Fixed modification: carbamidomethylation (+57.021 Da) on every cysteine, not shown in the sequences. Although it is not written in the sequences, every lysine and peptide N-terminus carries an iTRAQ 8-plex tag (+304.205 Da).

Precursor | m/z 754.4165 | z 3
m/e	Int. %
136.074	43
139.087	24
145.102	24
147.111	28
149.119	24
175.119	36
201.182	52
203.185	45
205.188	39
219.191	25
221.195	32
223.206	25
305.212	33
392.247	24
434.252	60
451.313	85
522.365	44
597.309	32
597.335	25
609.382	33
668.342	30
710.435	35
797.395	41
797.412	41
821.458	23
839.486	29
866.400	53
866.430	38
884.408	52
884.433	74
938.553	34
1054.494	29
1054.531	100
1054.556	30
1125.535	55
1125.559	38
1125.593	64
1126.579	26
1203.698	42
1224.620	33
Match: EYAESIGAVVVETSAK
How sure: 99%
Mods: only the fixed ones
Elemental formula: C86[13C]14H165N23[15N]2O33
Mass error: -6.0 ppm
Share of listed intensity explained: 49%
Source protein: RAB31, member RAS oncogene family (RAB31, A0ABI7WB10)
Observed mass: 2260.228 Da
Fragment matches: 136.074 = immonium Y | 305.212 = tag ion | 434.252 = b1 | 451.313 = y1 | 522.365 = y2 | 597.309 = b2 | 609.382 = y3 | 710.435 = y4 | 797.395 = b4 | 821.458 = y5-H2O | 839.486 = y5 | 866.430 = b5-H2O | 884.433 = b5 | 938.553 = y6 | 1054.531 = b7 | 1125.559 = b8 | 1224.620 = b9

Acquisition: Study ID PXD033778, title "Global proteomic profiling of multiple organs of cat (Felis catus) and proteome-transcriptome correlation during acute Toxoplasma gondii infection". Biological source: Felis catus. Sample conditions: time: 7 days post-infection. The sample was digested using trypsin. MS/MS acquired on TripleTOF 5600.